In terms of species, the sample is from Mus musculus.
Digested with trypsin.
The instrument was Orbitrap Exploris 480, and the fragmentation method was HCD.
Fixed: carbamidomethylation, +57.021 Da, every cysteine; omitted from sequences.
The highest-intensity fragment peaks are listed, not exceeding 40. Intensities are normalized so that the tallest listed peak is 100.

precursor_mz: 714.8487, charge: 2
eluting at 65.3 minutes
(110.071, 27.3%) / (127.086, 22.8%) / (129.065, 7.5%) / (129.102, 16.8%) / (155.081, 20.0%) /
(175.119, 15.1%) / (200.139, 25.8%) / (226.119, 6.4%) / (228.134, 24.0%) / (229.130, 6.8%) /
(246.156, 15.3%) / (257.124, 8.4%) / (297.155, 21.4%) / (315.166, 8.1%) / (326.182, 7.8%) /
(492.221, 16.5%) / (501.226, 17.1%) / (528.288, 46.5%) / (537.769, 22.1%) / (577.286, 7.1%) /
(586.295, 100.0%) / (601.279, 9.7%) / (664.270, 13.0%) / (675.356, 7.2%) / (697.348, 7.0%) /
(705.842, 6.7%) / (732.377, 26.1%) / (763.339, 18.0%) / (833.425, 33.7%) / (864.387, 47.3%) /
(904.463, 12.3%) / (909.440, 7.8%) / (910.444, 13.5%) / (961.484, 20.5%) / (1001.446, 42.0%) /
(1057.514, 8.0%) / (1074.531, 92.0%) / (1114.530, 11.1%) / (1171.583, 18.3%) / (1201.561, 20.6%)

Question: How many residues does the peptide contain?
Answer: 12 residues long.

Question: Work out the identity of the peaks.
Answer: 175.12 is y1, 246.16 is y2, 664.27 is y5, 763.34 is y6, 864.39 is y7, 1001.45 is y8, 501.23 is y8(2+), 1114.53 is y9, 1201.56 is y10, 601.28 is y10(2+), 228.13 is b2, 315.17 is b3, 229.13 is y2-NH3, 492.22 is y8-H2O(2+), 297.16 is b3-H2O, 200.14 is a2, 705.84 is precursor-H2O(2+), 110.07 is imm(H)

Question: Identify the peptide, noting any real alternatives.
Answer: NLSLHTVCEEAR (99%)

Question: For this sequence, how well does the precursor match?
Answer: Calculated m/z: 714.8486; error: +0.1 ppm.